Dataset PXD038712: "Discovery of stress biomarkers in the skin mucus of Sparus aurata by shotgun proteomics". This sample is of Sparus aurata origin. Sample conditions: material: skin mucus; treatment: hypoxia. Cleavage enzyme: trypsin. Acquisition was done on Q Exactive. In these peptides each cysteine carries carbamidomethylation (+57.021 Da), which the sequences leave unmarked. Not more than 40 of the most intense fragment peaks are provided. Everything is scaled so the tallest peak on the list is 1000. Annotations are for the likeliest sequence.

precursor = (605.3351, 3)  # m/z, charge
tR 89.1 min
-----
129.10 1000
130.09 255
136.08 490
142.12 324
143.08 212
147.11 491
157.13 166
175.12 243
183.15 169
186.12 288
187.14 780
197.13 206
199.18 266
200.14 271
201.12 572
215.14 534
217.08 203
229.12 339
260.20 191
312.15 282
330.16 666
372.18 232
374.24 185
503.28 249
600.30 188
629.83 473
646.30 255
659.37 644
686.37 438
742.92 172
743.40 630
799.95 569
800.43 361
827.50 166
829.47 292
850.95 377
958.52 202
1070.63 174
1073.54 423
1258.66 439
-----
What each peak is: 147.11 is y1, 260.20 is y2, 374.24 is y3, 503.28 is y4, 659.37 is y6, 829.47 is y8, 958.52 is y9, 1073.54 is y10, 1258.66 is y12, 629.83 is y12++, 686.37 is y13++, 742.92 is y14++, 800.43 is y15++, 850.95 is y16++, 215.14 is b2, 330.16 is b3, 129.10 is y1-H2O, 130.09 is y1-NH3, 197.13 is b2-H2O, 312.15 is b3-H2O, 187.14 is a2, 186.12 is int(GK), 201.12 is int(DI-CO), 217.08 is int(TD), 229.12 is int(DI)
Candidate sequences:
#1 ITDIIGKDEGLGVENLK (0.99)
Chemical formula: C79H136N20O28
Theoretical neutral mass: 1812.9833 Da
Mass error: +0.1 ppm
Explained intensity: 70%
Backbone bonds with an ion: 13 of 16
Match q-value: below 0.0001
Source protein: acetyl-CoA carboxylase (ACACA, A0A671UZ66)
Protein positions: 1802-1818
Organism: Sparus aurata